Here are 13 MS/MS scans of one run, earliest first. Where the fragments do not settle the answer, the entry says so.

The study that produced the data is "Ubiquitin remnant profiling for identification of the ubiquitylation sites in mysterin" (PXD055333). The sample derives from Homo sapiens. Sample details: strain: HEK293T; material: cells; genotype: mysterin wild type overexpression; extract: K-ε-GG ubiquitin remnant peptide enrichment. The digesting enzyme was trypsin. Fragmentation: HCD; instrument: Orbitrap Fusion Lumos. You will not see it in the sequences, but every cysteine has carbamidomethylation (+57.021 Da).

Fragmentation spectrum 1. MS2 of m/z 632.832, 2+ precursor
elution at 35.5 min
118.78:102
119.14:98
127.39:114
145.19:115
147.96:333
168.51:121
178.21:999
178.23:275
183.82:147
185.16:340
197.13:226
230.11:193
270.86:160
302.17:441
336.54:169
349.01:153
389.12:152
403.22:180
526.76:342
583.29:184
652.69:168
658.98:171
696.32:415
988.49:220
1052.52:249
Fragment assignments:
a2: 185.16
y8^2: 526.76
y9^2: 583.29
y6: 696.32
y8: 1052.52
Best match: VLNK[+114.0429]TM[+15.9949]DVSK - 0.85
Molecular formula: C52H93N15O19S; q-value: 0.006; From protein: Proteasome subunit alpha type-4 (PSMA4, P25789); Measured neutral mass: 1263.649 Da

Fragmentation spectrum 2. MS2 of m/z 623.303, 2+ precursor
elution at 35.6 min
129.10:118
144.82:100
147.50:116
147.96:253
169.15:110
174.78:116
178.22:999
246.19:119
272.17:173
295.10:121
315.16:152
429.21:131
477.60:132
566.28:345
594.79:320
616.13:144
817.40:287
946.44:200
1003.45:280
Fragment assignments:
y2: 272.17
b3: 429.21
y7: 817.40
y8: 946.44
y9: 1003.45
Best match: K[+114.0429]GESGQSWPR - 0.90
Molecular formula: C52H80N18O18; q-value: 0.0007; From protein: Prostaglandin E synthase 3 (PTGES3, Q15185); Measured neutral mass: 1244.591 Da

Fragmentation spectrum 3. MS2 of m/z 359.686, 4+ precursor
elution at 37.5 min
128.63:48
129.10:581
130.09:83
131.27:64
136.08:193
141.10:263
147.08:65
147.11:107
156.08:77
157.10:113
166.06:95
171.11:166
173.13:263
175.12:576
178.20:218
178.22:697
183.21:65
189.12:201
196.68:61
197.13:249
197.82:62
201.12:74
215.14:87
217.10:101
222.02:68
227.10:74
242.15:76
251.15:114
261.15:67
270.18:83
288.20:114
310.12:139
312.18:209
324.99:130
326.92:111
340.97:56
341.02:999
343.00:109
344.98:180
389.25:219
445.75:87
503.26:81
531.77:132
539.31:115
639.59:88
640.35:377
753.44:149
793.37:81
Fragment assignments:
y1: 175.12
int(GDH): 310.12
y2: 312.18
y7^2: 445.75
y8^2: 503.26
y9^2: 531.77
y4: 539.31
y5: 640.35
y6: 753.44
Best match: K[+114.0429]MGDHLTNLHR - 0.99
Molecular formula: C59H98N22O18S; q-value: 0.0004; From protein: Ferritin light chain (FTL, P02792); Measured neutral mass: 1434.715 Da

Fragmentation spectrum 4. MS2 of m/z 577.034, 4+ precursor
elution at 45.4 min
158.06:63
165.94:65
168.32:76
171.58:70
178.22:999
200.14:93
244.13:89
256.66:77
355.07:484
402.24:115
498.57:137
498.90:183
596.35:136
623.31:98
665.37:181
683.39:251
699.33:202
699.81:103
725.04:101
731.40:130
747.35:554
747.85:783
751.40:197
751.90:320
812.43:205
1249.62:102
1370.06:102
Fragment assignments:
int(VGS): 244.13
y11^3: 498.57
y11^3+i: 498.90
b6: 596.35
y5: 623.31
b7-H2O: 665.37
b7: 683.39
y11^2: 747.35
y11^2+i: 747.85
b8: 812.43
Best match: RPVVGSSEPFCHSK[+114.0429]YSTPR - 0.60
Measured neutral mass: 2304.107 Da

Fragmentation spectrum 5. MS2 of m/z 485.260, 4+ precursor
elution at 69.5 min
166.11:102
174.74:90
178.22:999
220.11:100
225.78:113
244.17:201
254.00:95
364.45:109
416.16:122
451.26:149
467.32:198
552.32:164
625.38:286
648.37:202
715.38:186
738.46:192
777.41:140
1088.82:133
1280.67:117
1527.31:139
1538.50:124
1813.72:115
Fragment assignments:
y2: 244.17
y5: 648.37
y6: 777.41
Best match: QKDMAK[+114.0429]VFVEYIQPK - 0.30 or QK[+114.0429]DMAKVFVEYIQPK - 0.30
Localization is not certain.
Measured neutral mass: 1937.011 Da

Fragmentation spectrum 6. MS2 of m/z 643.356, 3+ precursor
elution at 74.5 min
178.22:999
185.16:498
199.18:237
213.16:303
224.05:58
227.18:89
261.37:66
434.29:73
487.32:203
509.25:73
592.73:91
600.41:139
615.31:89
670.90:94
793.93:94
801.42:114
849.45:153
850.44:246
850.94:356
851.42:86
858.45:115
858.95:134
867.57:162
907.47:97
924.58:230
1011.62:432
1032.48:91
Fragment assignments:
a2: 185.16
int(LI-CO): 199.18
b2: 213.16
int(LI): 227.18
y9^2: 434.29
y5: 487.32
y6: 600.41
y13^2: 670.90
y15^2: 793.93
y16-H2O^2: 849.45
y16^2: 858.45
y16^2+i: 858.95
y9: 867.57
y10: 924.58
y11: 1011.62
Best match: LVEMDSK[+114.0429]SGPGLIGLGIK - 0.90
Molecular formula: C84H146N22O27S; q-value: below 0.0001; From protein: Superkiller complex protein 3 (SKIC3, Q6PGP7); Measured neutral mass: 1927.046 Da

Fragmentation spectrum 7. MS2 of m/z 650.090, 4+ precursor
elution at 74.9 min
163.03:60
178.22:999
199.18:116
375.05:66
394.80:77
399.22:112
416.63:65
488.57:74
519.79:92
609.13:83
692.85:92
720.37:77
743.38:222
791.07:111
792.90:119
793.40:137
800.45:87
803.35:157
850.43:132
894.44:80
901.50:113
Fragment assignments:
a2: 199.18
b6^2: 399.22
y9^2: 519.79
y12^2: 692.85
y13^2: 743.38
y20^3: 791.07
y14^2: 792.90
y14^2+i: 793.40
y7: 800.45
y15^2: 850.43
y8: 901.50
Best match: LIK[+114.0429]VNDTDVTNMTHTDAVNLLR - 0.90
Molecular formula: C109H185N33O38S; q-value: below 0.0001; From protein: Tyrosine-protein phosphatase non-receptor type 13 (PTPN13, Q12923); Measured neutral mass: 2596.331 Da

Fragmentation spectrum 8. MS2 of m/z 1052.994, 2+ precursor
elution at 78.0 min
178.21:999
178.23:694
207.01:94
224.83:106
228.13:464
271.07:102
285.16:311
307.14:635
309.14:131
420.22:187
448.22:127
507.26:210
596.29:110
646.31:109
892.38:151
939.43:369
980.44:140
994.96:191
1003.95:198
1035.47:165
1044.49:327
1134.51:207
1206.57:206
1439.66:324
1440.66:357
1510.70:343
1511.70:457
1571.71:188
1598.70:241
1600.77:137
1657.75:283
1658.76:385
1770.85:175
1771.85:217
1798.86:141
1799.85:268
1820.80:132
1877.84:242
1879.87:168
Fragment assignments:
b2: 228.13
b3: 285.16
a4: 420.22
b4: 448.22
y14^2: 939.43
parent-NH3^2: 1044.49
y12: 1657.75
y12+i: 1658.76
b14: 1799.85
y13: 1820.80
y14: 1877.84
Best match: NLGYNDKYDLK[+114.0429]M[+15.9949]VDMR - 0.45 or NLGYNDK[+114.0429]YDLKM[+15.9949]VDMR - 0.25 or NLGYNDK[+114.0429]YDLKMVDM[+15.9949]R - 0.15
Localization is not certain.
From protein: Divergent protein kinase domain 1A (DIPK1A, Q5T7M9); Measured neutral mass: 2103.973 Da

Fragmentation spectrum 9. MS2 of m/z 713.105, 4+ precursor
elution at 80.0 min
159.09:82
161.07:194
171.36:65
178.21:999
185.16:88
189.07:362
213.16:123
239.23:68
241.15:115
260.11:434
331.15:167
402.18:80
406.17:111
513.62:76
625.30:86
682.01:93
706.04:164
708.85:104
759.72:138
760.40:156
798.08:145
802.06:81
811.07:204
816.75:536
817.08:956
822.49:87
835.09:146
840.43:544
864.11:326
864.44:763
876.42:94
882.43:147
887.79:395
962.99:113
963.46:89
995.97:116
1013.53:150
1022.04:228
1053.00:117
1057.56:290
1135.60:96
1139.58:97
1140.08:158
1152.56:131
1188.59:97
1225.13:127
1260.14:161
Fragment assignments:
imm(W): 159.09
a2: 161.07
b2: 189.07
b3: 260.11
b4: 331.15
b5: 402.18
int(AGNY): 406.17
parent-NH3^4: 708.85
y19^3: 759.72
y21^3: 816.75
y21^3+i: 817.08
y22^3: 840.43
y23^3: 864.11
y23^3+i: 864.44
y24^3: 887.79
y17-NH3^2: 1013.53
y17^2: 1022.04
y18^2: 1057.56
y22^2: 1260.14
Best match: GMAAAGNYAWVNRSSMTFLTRQAFAK - 0.90
Molecular formula: C126H193N37O35S2; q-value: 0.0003; From protein: RNA-splicing ligase RtcB homolog (RTCB, Q9Y3I0); Measured neutral mass: 2848.391 Da

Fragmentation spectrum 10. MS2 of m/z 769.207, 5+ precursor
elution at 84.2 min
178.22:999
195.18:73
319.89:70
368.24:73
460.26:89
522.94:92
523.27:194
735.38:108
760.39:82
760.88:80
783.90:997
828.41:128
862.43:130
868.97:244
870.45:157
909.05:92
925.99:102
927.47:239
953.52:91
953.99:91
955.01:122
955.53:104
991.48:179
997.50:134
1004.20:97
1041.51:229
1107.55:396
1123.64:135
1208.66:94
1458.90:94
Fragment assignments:
y4-H2O: 460.26
y14^3: 522.94
y6: 735.38
y14^2: 783.90
b7: 828.41
y16^2: 868.97
b8: 927.47
b9: 1041.51
y10: 1107.55
Best match: NIHYNSVVNPNK[+114.0429]ATIGVGLGLPSFKPGFAEQSLMK - 0.60
Measured neutral mass: 3840.999 Da

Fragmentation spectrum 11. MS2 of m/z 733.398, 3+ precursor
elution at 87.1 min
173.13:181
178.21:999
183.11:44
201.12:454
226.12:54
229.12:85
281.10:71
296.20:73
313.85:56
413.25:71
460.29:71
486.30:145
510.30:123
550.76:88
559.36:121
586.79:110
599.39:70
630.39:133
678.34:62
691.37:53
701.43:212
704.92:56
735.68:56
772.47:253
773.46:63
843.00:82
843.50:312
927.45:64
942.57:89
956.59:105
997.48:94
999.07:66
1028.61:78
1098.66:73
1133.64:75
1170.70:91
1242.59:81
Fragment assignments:
a2: 201.12
b2: 229.12
int(AVK[+114.0429]): 413.25
y3: 460.29
y4: 559.36
y5: 630.39
y6: 701.43
y7: 772.47
y8: 843.50
y9: 956.59
y11: 1098.66
b14: 1242.59
Best match: DIGEGNLSTAAAAALAAAAVK[+114.0429]AK - 0.90
Molecular formula: C93H160N28O33; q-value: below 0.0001; From protein: SWI/SNF complex subunit SMARCC2 (SMARCC2, Q8TAQ2); Measured neutral mass: 2197.172 Da

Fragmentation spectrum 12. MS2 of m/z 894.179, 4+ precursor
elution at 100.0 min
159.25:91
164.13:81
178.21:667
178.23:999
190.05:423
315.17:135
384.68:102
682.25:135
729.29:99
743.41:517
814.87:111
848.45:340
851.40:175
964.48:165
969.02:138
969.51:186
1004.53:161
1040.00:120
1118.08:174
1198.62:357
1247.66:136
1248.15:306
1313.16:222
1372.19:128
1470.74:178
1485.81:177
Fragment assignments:
b1: 190.05
y3-H2O: 315.17
y16^2: 969.02
y17^2: 1004.53
y19^2: 1118.08
y21^2: 1247.66
y21^2+i: 1248.15
y22^2: 1313.16
Best match: [+42.0106]-M[+15.9949]EGCVSNLMVCNLAYSGK[+114.0429]LEELKESILADK - 0.20 or [+42.0106]-M[+15.9949]EGCVSNLMVCNLAYSGKLEELK[+114.0429]ESILADK - 0.20 or [+42.0106]-M[+15.9949]EGCVSNLMVCNLAYSGKLEELKESILADK[+114.0429] - 0.10
Localization is not certain.
Measured neutral mass: 3572.687 Da

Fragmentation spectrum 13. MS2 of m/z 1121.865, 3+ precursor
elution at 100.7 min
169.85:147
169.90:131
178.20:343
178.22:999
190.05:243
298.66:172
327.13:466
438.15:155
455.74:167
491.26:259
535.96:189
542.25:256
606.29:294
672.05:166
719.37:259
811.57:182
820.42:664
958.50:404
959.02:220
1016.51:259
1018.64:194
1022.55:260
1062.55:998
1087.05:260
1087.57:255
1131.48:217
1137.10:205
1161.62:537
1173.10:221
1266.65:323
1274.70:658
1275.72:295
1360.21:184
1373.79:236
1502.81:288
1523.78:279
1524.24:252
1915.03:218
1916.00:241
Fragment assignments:
b1: 190.05
int(PND): 327.13
y4: 491.26
int(PDSLE): 542.25
y5: 606.29
y6: 719.37
y7: 820.42
y8: 1062.55
y18^2: 1087.05
y9: 1161.62
y10: 1274.70
y24^2: 1360.21
y11: 1373.79
y12: 1502.81
y16: 1915.03
Best match: [+42.0106]-M[+15.9949]EPNDSTSTAVEEPDSLEVLVK[+114.0429]TLDSQTR - 0.90
Molecular formula: C138H227N37O58S; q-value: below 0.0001; From protein: Large proline-rich protein BAG6 (BAG6, P46379); Measured neutral mass: 3362.573 Da